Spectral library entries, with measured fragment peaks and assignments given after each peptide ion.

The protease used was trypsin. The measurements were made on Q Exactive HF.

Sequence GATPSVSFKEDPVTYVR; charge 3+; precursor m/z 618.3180
```
  120.081 / 184 imm. F
  129.066 / 103 b2
  129.102 / 722
  136.075 / 112 imm. Y
  141.102 / 47
  147.113 / 58
  153.102 / 73
  157.097 / 180 int(PS-28)
  159.092 / 43
  159.113 / 87 int(SV-28)
  167.081 / 101 int(PS-18)
  169.133 / 80
  175.119 / 189 y1
  181.096 / 66 int(TP-18)
  183.112 / 47 int(VT-18)
  183.149 / 129
  184.108 / 90
  185.092 / 319 int(PS)
  187.088 / 39
  187.108 / 90 int(SV)
  187.144 / 43
  195.112 / 42
  199.107 / 63 int(TP)
  201.124 / 48 int(VT)
  204.133 / 39
  207.113 / 66
  211.145 / 41
  213.087 / 58 int(DP)
  217.334 / 50
  219.114 / 40
  230.113 / 114 b3
  240.134 / 70
  256.129 / 57 int(SVS-18)
  257.160 / 43 y2-17
  266.150 / 101 int(PSV-18)
  268.129 / 41
  274.139 / 57 int(SVS)
  274.186 / 41 y2
  276.170 / 65 int(FK)
  284.159 / 57 int(PSV)
  305.182 / 79
  353.182 / 67
  371.193 / 67 int(PSVS)
  373.170 / 53 int(KED)
  437.251 / 76 y3
  538.299 / 333 y4
  560.789 / 41
  561.287 / 62
  607.268 / 61
  637.364 / 120 y5
  664.370 / 53
  682.385 / 48
  734.418 / 999 y6
  793.384 / 47
  806.436 / 45
  810.440 / 42
  849.450 / 136 y7
  890.420 / 47
  978.482 / 211 y8
  1022.506 / 42
  1023.516 / 146
  1106.581 / 57 y9
  1340.668 / 50 y11
  1341.677 / 61 y11+i
```
Reliability: very strong

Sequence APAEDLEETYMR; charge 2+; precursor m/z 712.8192
```
  120.081 / 121
  129.102 / 351
  130.050 / 90
  130.086 / 68
  136.075 / 362 imm. Y
  141.102 / 767 a2
  143.610 / 53
  147.113 / 79
  153.851 / 59
  155.081 / 88
  156.077 / 120
  157.133 / 52
  169.033 / 66
  169.097 / 999 b2
  171.075 / 74
  173.091 / 78 int(AE-28)
  173.128 / 67
  175.119 / 227 y1
  185.092 / 61
  196.289 / 60
  201.087 / 107 int(AE)
  201.123 / 70
  208.073 / 65
  216.402 / 185
  226.117 / 103
  240.134 / 238 b3
  298.140 / 224 int(PAE)
  316.113 / 137 int(AED)
  413.166 / 253 int(PAED)
  570.269 / 178 y4
  663.309 / 71
  699.310 / 237 y5
  828.359 / 318 y6
  941.439 / 315 y7
  1056.458 / 331 y8
  1185.510 / 304 y9
  1256.561 / 495
```
Reliability: very strong

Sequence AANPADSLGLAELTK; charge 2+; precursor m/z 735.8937
```
  120.080 / 231
  129.103 / 667 y1-18
  136.076 / 999
  141.102 / 367
  143.082 / 429 b2
  147.113 / 306 y1
  167.081 / 102
  169.097 / 298
  183.113 / 138
  183.150 / 171
  186.087 / 147
  187.107 / 170
  195.076 / 112
  201.088 / 95
  201.124 / 121
  212.103 / 232
  218.426 / 157
  230.148 / 189 y2-18
  233.092 / 124
  239.179 / 103
  248.160 / 367 y2
  257.126 / 243 b3
  266.112 / 109
  278.113 / 173
  283.141 / 153 int(ANP)
  284.125 / 623 int(PAD)
  298.137 / 109
  314.167 / 146
  346.177 / 111
  348.310 / 97
  353.142 / 117
  361.246 / 221 y3
  393.140 / 251
  408.192 / 119 b5-17
  448.221 / 96
  490.286 / 208 y4
  546.238 / 94
  561.324 / 286 y5
  579.253 / 131
  585.297 / 114
  639.341 / 109
  731.431 / 641 y7
  824.396 / 190
  844.512 / 154 y8
  845.495 / 123
  931.540 / 324 y9
  1046.578 / 278 y10
  1047.561 / 146
  1107.513 / 419
  1117.605 / 207 y11
  1214.652 / 268 y12
```
Reliability: very strong